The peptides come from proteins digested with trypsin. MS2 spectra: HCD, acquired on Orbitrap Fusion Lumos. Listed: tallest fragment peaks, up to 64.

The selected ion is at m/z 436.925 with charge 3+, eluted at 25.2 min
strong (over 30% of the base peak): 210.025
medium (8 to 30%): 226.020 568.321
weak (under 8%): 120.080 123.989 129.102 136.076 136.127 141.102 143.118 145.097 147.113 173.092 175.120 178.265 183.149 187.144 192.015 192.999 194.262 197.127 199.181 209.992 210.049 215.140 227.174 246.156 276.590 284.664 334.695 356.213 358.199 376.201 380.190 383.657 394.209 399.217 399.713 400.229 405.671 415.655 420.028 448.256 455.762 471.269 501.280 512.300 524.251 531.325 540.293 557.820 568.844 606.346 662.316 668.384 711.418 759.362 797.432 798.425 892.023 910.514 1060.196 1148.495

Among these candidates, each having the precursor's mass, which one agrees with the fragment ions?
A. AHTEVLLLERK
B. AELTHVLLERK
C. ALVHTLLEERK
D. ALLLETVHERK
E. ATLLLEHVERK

Select E (ATLLLEHVERK).

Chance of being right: 99%
Annotation:
147.11 y1
531.33 y4
668.38 y5
334.70 y5(2+)
797.43 y6
399.22 y6(2+)
910.51 y7
455.76 y7(2+)
512.30 y8(2+)
568.84 y9(2+)
173.09 b2
129.10 y1-H2O
145.10 a2